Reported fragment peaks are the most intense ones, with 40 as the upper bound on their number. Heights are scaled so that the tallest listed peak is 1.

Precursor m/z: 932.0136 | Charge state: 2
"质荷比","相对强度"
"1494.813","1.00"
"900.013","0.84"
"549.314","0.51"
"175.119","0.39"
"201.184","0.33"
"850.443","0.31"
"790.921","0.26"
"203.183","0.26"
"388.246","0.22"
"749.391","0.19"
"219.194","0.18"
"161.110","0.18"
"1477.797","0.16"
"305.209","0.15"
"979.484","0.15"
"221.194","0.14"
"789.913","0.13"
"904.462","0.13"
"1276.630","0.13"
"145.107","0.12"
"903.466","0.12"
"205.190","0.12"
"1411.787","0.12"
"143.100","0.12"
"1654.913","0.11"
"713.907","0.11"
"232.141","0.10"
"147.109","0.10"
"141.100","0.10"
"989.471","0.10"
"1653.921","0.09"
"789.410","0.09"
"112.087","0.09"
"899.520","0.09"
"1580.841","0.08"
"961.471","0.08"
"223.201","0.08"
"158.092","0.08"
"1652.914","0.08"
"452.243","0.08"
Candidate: (itraq8)-M(ox)K(itraq8)ETAEGFLGR
Posterior probability: 0.99
Calculated mass: 1862.0181 Da
Matched intensity: 38%
Cleavages seen: 7 of 10
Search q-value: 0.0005
Protein: Heat shock protein 70 (PTTT1_LOCUS3339, A0A8J9X113)
Protein's organism: Phaeodactylum tricornutum
Precursor neutral mass: 1862.013 Da
Residues the ladder does not order: A5-E6, G7-L9
Ions assigned:
ion	m/z
y1 +R	175.119
y2 +G	232.141
y5 +GFL	549.314
y7 +AE	749.391
y8 +T	850.443
y9 +E	979.484
y10 +K(itraq8)	1411.787
b1 +(itraq8)-M(ox)	452.243
y1-17	158.092
y9-18	961.471
p-64^2	900.013
immonium R-17	112.087

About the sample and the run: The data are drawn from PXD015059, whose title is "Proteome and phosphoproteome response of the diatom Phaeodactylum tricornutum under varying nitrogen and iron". This one is from Phaeodactylum tricornutum. Sample details: material: cells. Digestion of the proteins employed trypsin. MS/MS acquired on LTQ Orbitrap Velos.